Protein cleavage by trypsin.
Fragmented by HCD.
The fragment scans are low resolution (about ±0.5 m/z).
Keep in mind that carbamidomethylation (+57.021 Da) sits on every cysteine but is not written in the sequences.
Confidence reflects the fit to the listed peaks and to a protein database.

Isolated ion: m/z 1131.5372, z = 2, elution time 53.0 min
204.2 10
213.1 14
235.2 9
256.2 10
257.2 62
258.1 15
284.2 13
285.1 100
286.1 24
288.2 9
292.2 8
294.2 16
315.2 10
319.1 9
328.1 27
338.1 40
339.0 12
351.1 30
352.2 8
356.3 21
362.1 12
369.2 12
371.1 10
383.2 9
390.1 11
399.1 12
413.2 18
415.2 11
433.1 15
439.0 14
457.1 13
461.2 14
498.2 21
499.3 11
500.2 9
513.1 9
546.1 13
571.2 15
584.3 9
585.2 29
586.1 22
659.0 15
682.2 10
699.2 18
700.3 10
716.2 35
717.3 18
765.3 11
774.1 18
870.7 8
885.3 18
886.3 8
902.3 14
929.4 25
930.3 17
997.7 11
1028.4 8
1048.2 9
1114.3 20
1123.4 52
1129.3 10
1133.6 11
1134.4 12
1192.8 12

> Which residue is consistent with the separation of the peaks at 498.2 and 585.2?
The gap is 87.0, which matches serine (S), residue mass 87.0.

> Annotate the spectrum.
- y2, 294.2
- y3, 351.1
- y4, 498.2
- y5, 585.2
- y6, 716.2
- y8, 929.4
- y9, 1028.4
- b2, 285.1
- b4, 457.1
- b5, 571.2
- b6, 699.2
- b8, 885.3
- b3-H2O, 338.1
- b6-NH3, 682.2
- a2, 257.2
- a3, 328.1
- p-NH3^2+, 1123.4
- y3 isotope, 352.2
- b6 isotope, 700.3
- y6 isotope, 717.3
- b8 isotope, 886.3
- y8 isotope, 930.3

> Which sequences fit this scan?
HFATNQGETFTVNVMSFGFK, almost certain

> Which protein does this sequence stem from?
Nucleotide-binding protein YvcJ (yvcJ, O06973), residues 162 to 181.

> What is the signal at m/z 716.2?
m/z 716.2 = y6; the last 6 residues (MSFGFK), charge 1+.

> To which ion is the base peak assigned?
What appears at m/z 285.1 is b2, namely the first 2 residues (HF), charge 1+.